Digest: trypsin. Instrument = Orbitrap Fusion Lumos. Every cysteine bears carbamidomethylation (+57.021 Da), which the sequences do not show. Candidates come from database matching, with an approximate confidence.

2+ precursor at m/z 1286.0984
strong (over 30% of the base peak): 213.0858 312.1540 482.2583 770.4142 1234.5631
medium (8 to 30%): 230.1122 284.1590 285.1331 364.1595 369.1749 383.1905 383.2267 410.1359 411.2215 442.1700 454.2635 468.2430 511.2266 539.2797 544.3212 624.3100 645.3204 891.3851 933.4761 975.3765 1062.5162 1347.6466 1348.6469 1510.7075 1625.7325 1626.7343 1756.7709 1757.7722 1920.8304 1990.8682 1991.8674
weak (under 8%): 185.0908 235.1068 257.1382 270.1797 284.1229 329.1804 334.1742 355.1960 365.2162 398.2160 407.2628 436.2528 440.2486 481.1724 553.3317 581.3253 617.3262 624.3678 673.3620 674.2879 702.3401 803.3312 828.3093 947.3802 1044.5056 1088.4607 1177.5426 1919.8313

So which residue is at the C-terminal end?
The residue is lysine (K).

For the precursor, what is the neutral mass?
Result 2570.182 Da; calc: (m/z − 1.00728) × 2.

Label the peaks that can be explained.
407.2628: y3, 544.3212: y4, 673.3620: y5, 770.4142: y6, 933.4761: y7, 1062.5162: y8, 1177.5426: y9, 1234.5631: y10, 1347.6466: y11, 1510.7075: y12, 1625.7325: y13, 1756.7709: y14, 1919.8313: y15, 1990.8682: y16, 383.1905: b4, 482.2583: b5, 581.3253: b6, 1044.5056: y8-18, 355.1960: a4, 454.2635: a5, 553.3317: a6, 270.1797: internal VVA, 312.1540: internal PDV, 334.1742: internal VAY, 364.1595: internal PEH, 398.2160: internal HFI, 410.1359: internal YMD, 411.2215: internal PDVV, 481.1724: internal AYMD, 511.2266: internal PEHF, 624.3100: internal PEHFI, 645.3204: internal PDVVAY, 1348.6469: y11 isotope, 1626.7343: y13 isotope, 1757.7722: y14 isotope, 1920.8304: y15 isotope, 1991.8674: y16 isotope

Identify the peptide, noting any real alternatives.
GIPDVVAYMDYIGDEYPEHFIK 99%

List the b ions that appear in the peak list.
b4, b5 and b6.